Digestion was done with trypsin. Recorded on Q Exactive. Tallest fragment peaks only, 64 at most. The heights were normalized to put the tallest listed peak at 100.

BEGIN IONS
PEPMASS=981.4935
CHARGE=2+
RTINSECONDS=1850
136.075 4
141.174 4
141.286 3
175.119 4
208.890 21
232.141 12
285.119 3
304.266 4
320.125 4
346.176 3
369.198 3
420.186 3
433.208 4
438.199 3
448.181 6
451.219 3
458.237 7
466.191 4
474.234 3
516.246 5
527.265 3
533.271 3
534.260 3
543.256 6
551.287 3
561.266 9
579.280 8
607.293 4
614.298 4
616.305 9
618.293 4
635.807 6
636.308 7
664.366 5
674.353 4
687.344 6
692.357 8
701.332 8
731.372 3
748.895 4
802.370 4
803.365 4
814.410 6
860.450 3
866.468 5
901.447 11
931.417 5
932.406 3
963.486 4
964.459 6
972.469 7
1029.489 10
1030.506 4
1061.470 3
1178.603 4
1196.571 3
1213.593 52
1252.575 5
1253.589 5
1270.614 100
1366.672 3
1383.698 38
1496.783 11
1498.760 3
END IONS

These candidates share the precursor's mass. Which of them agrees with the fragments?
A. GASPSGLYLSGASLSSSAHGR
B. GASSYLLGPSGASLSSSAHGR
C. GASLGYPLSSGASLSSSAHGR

B. How many b and y ions match? 10 for A, 20 for B and 10 for C.

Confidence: almost certain
Assignments:
- 175.119: y1
- 232.141: y2
- 369.198: y3
- 527.265: y5
- 614.298: y6
- 701.332: y7
- 814.410: y8
- 901.447: y9
- 972.469: y10
- 1029.489: y11
- 1213.593: y13
- 607.293: y13²⁺
- 1270.614: y14
- 635.807: y14²⁺
- 1383.698: y15
- 1496.783: y16
- 748.895: y16²⁺
- 466.191: b5
- 579.280: b6
- 692.357: b7
- 1196.571: y13-NH3
- 1253.589: y14-NH3
- 1366.672: y15-NH3
- 285.119: b4-H2O
- 448.181: b5-H2O
- 561.266: b6-H2O
- 674.353: b7-H2O
- 731.372: b8-H2O
- 438.199: a5
- 664.366: a7
- 451.219: int. SSYL
- 136.075: imm(Y)
- 636.308: y14²⁺ M+1